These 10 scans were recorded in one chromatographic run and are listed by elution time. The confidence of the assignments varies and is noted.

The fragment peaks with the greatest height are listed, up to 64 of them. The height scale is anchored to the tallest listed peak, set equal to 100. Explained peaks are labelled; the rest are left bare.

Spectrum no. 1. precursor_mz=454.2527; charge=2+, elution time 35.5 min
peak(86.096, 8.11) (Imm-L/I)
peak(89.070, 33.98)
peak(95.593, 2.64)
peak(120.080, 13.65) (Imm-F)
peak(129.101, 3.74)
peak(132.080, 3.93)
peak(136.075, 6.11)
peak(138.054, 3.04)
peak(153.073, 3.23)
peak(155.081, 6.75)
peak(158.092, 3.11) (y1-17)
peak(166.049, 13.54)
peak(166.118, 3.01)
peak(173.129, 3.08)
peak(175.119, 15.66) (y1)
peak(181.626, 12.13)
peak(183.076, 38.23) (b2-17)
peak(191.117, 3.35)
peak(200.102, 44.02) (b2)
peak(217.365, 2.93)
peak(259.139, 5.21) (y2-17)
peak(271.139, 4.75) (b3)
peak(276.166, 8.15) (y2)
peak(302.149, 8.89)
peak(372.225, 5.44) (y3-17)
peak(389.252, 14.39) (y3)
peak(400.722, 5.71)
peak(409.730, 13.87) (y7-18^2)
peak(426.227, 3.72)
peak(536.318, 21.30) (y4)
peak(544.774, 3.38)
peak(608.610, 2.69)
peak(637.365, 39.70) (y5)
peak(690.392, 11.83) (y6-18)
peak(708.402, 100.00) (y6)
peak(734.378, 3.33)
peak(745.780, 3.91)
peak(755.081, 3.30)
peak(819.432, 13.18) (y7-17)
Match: AQATFLTR
P(correct): 99%
Alternatives: none
Modifications: none
Chemical formula: C40H66N12O12
Monoisotopic mass: 906.4923 Da
Intensity explained: 73%
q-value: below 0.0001

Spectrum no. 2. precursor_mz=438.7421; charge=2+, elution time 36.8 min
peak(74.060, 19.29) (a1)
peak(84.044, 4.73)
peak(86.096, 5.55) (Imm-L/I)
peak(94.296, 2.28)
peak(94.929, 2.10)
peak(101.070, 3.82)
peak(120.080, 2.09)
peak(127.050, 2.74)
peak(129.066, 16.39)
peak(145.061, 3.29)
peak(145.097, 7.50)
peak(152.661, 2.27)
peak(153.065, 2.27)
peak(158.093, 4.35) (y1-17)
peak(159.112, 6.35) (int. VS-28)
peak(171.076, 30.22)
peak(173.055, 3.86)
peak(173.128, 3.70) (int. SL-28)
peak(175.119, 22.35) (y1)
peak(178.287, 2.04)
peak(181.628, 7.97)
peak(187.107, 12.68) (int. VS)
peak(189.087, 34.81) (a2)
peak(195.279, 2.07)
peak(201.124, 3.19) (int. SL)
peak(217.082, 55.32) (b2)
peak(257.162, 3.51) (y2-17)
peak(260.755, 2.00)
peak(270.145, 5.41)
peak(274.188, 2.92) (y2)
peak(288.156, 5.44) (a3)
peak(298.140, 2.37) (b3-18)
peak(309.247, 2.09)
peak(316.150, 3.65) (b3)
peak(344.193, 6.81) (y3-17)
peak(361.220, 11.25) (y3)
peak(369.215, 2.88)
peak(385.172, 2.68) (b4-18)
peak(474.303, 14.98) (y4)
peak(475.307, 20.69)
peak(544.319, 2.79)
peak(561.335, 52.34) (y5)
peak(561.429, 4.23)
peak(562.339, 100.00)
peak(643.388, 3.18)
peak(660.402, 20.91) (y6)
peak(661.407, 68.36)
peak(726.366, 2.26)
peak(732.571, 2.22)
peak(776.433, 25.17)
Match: TDVSLSVR
P(correct): 99%
Alternatives: none
Modifications: none
Chemical formula: C36H65N11O14
Monoisotopic mass: 875.4712 Da
Intensity explained: 47%
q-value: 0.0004

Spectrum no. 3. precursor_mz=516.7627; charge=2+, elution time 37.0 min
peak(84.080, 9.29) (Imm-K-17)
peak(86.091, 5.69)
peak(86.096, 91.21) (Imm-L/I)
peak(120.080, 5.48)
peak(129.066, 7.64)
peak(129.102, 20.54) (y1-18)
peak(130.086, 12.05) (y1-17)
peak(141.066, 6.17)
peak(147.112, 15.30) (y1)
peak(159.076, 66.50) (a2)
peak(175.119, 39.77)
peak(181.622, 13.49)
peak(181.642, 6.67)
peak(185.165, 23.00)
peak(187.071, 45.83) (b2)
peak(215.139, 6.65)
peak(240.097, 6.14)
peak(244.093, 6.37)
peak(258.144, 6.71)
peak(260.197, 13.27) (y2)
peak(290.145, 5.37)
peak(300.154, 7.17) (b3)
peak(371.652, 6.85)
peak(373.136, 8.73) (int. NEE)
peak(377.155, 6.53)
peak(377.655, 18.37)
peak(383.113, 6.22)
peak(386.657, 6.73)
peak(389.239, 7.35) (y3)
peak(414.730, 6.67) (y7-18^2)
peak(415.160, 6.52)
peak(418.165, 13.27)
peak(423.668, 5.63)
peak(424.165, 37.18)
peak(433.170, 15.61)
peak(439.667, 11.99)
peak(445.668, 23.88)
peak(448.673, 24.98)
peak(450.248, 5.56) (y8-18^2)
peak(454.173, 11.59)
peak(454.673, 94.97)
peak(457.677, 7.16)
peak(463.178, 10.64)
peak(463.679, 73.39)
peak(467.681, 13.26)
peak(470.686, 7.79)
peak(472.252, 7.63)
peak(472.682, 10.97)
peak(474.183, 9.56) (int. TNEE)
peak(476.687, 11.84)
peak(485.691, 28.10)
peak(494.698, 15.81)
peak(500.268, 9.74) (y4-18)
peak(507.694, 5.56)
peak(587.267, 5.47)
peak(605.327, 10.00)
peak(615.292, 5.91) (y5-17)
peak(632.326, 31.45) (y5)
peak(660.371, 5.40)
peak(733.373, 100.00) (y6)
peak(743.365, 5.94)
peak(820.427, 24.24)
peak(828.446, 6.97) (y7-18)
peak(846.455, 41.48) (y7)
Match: DALTNEELK
P(correct): 99%
Alternatives: none
Modifications: none
Chemical formula: C43H73N11O18
Monoisotopic mass: 1031.5135 Da
Intensity explained: 43%
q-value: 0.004

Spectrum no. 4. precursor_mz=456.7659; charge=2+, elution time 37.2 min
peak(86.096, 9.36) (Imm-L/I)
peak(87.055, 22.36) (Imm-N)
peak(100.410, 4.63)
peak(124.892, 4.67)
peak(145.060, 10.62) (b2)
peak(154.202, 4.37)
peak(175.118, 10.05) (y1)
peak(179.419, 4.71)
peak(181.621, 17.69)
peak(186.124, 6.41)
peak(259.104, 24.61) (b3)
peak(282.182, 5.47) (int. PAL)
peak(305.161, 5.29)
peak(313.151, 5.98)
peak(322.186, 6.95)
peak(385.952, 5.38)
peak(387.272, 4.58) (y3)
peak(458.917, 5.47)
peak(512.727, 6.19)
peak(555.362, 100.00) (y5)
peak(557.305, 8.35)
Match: SGNVPALVR
P(correct): 98%
Alternatives: none
Modifications: none
Chemical formula: C39H69N13O12
Monoisotopic mass: 911.5189 Da
Intensity explained: 68%
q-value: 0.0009

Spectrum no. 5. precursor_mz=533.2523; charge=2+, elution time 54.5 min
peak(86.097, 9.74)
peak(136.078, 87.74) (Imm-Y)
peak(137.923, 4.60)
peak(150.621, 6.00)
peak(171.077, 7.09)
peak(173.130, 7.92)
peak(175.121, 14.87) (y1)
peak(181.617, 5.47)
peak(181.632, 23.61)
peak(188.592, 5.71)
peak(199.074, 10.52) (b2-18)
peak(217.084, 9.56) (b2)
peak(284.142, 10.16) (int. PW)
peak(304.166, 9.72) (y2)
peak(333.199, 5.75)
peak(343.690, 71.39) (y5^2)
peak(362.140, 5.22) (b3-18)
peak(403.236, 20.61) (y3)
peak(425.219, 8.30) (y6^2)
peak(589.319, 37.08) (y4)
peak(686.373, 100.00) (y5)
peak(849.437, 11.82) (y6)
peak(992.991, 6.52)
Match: ESYPWVER
P(correct): 99%
Alternatives: none
Modifications: none
Chemical formula: C49H68N12O15
Monoisotopic mass: 1064.4927 Da
Intensity explained: 83%
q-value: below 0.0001

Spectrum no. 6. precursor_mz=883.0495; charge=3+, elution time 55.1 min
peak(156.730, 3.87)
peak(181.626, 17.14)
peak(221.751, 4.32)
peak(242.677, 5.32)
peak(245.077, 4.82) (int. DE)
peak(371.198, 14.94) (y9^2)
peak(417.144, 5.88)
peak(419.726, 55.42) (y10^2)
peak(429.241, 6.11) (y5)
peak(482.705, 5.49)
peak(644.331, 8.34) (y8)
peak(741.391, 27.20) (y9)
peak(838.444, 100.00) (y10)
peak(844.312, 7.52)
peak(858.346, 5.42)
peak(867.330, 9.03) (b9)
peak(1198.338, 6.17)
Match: M[Oxidation]YQGGEAGGPAAGGMDEDVPPSAGGAGPK
P(correct): 55%
Alternatives: MYQGGEAGGPAAGGM[Oxidation]DEDVPPSAGGAGPK, probability 5%
Positional isomers that this scan does not fully resolve.

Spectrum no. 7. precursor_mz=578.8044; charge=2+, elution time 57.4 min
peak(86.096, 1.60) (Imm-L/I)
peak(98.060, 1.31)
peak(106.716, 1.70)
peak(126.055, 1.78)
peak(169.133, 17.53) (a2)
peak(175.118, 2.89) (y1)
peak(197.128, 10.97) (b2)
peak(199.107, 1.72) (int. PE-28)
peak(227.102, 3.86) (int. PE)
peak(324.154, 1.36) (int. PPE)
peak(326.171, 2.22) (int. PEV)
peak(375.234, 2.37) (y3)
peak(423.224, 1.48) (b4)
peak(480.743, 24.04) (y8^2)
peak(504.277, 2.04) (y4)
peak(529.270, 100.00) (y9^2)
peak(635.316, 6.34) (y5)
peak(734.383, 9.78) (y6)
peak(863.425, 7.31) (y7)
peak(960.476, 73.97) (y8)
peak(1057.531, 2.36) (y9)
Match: VPPEVMESIR
P(correct): 99%
Alternatives: none
Modifications: none
Chemical formula: C50H85N13O16S
Monoisotopic mass: 1155.5958 Da
Intensity explained: 98%
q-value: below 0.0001

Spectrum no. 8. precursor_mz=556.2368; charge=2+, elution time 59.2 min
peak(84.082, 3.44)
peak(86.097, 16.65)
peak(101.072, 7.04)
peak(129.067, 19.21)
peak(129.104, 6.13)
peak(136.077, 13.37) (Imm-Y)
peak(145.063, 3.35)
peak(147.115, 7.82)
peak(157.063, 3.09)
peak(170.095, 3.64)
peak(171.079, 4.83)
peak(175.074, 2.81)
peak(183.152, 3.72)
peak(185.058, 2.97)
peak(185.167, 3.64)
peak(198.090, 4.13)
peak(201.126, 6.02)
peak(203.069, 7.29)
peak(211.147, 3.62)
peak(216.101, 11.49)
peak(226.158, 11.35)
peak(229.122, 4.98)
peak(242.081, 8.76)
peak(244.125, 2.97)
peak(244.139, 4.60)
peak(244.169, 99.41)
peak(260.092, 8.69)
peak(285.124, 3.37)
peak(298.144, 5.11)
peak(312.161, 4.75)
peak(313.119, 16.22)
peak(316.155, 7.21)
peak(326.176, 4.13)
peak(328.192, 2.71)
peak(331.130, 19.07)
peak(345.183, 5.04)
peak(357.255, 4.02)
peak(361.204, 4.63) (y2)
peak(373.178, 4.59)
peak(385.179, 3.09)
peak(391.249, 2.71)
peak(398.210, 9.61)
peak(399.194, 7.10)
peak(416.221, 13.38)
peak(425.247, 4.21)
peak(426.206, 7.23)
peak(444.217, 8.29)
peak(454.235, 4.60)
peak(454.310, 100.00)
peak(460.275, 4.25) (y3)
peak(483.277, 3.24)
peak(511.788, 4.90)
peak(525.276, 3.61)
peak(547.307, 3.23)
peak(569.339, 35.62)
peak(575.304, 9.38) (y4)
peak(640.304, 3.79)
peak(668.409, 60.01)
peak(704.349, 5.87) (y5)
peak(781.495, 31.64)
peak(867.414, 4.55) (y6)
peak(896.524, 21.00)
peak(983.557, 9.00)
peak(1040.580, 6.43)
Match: EDYEDVWR
P(correct): 90%
Alternatives: none
Modifications: none
Chemical formula: C49H66N12O18
Monoisotopic mass: 1110.4618 Da
Intensity explained: 6%
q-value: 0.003
Likely co-fragmented peptide: AGSDLVDPLPK (2+, m/z 556.30): 129.067 b2, 147.115 y1, 216.101 b3, 244.169 y2, 331.130 b4, 357.255 y3, 444.217 b5, 454.310 y4, 569.339 y5, 668.409 y6, 781.495 y7, 896.524 y8, 983.557 y9, 1040.580 y10

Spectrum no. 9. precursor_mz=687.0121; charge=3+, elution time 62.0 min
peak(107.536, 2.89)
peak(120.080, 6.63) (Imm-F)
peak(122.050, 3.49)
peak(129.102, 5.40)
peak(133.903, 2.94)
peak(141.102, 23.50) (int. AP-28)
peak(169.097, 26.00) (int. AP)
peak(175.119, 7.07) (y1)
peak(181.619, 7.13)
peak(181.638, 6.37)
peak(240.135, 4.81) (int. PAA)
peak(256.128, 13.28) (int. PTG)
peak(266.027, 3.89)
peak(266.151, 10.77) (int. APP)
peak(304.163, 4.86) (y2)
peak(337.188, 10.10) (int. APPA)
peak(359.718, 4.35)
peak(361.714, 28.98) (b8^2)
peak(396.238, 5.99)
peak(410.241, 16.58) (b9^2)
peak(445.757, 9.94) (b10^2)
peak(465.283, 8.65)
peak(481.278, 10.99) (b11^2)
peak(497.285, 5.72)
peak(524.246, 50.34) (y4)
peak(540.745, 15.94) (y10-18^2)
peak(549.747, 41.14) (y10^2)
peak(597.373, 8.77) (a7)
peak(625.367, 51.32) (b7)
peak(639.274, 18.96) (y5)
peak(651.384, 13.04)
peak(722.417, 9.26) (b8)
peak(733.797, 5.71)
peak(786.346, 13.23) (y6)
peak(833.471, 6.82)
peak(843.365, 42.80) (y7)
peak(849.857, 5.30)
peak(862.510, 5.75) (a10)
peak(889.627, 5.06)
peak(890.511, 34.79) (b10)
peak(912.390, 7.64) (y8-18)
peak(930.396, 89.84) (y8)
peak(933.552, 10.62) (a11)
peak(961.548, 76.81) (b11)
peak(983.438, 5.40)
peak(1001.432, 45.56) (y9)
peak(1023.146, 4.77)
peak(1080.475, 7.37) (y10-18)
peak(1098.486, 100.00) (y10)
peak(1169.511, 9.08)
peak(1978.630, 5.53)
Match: KPTGLGAPPAAPASGFDGYER
P(correct): 99%
Alternatives: none
Modifications: none
Chemical formula: C92H139N25O29
Monoisotopic mass: 2058.0171 Da
Intensity explained: 87%
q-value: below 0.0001

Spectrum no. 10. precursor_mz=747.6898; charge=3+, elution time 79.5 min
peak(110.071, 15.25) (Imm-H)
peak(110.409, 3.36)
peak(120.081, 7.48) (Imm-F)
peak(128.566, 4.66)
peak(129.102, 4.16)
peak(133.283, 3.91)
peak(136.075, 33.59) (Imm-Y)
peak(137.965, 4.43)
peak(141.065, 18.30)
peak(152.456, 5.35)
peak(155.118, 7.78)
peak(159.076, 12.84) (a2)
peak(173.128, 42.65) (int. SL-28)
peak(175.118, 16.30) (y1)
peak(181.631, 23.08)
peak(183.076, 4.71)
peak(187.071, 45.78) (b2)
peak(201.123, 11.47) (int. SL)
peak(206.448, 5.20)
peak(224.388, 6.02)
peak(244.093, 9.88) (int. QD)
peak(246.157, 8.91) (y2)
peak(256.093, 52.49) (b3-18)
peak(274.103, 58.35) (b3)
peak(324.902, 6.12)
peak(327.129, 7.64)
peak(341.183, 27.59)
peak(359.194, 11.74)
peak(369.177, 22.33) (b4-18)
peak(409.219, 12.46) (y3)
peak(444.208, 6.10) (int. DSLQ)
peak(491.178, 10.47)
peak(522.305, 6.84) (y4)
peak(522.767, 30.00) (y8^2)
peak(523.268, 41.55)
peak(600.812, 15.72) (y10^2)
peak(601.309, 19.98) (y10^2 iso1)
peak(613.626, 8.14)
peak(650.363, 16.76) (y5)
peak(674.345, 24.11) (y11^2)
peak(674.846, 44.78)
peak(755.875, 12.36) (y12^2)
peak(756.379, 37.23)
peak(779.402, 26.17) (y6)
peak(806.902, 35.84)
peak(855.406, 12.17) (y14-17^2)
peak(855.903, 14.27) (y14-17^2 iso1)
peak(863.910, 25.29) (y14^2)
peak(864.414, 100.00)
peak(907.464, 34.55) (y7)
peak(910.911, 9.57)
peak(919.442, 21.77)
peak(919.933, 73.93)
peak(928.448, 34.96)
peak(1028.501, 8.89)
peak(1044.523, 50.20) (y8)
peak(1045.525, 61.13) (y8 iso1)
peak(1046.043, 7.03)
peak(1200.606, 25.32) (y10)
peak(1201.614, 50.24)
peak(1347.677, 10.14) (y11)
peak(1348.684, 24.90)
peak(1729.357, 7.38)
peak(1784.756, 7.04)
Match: ADSLQDTYFGVHQEQLYAR
P(correct): 99%
Alternatives: none
Modifications: none
Chemical formula: C99H145N27O33
Monoisotopic mass: 2240.0498 Da
Intensity explained: 53%
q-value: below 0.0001

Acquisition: Sample species: Arabidopsis thaliana. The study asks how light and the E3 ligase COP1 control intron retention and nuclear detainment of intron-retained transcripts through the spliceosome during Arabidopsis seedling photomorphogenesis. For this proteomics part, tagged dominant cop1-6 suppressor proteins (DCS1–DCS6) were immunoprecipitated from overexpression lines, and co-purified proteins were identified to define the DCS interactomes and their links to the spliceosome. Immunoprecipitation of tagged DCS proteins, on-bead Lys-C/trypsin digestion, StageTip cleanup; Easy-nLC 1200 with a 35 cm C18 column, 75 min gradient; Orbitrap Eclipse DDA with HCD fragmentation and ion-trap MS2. Digestion was done with trypsin. Peptide fragmentation: HCD.